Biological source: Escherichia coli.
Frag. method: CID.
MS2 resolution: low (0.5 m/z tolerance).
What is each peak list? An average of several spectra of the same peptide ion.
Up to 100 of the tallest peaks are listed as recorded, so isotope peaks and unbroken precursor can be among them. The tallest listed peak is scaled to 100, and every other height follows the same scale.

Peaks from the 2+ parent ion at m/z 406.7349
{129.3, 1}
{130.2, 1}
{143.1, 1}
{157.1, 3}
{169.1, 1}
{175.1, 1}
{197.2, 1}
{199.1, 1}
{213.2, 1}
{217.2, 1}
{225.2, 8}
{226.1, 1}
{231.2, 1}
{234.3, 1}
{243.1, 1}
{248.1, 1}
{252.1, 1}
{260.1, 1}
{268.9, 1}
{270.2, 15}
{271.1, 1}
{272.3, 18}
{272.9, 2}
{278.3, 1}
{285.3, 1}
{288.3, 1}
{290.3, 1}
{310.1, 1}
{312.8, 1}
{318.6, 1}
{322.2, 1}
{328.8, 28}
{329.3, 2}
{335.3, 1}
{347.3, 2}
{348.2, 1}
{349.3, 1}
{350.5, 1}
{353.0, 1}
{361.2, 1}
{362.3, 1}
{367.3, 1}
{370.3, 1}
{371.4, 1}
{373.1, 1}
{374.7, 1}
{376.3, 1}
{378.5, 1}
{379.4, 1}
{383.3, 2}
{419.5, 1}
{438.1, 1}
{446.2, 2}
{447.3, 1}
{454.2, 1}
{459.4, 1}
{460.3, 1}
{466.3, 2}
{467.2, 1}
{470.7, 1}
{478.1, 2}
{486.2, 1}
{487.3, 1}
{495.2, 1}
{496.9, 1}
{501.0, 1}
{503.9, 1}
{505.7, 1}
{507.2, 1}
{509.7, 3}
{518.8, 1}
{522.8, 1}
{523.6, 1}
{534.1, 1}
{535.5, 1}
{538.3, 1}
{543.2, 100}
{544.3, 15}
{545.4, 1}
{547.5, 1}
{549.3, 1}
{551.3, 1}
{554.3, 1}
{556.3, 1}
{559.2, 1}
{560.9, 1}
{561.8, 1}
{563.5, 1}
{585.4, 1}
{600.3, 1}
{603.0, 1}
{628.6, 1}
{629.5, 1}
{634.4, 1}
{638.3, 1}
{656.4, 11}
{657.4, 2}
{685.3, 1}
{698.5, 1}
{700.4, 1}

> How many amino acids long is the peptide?
The peptide is 8 residues long.

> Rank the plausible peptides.
GVLPVGDR [99%]

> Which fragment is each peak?
y3 347.3, y5 543.2, y5++ 272.3, y6 656.4, y6++ 328.8, b3 270.2, y5 M+1 544.3, y6 M+1 657.4

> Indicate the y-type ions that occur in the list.
y3, y5 and y6.

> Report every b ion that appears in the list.
b3.

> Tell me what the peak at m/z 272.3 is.
It is y5++ at m/z 272.3: the last 5 residues (PVGDR), charge 2+.

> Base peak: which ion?
The peak at m/z 543.2 is assigned to y5, which represents the last 5 residues (PVGDR), charge 1+.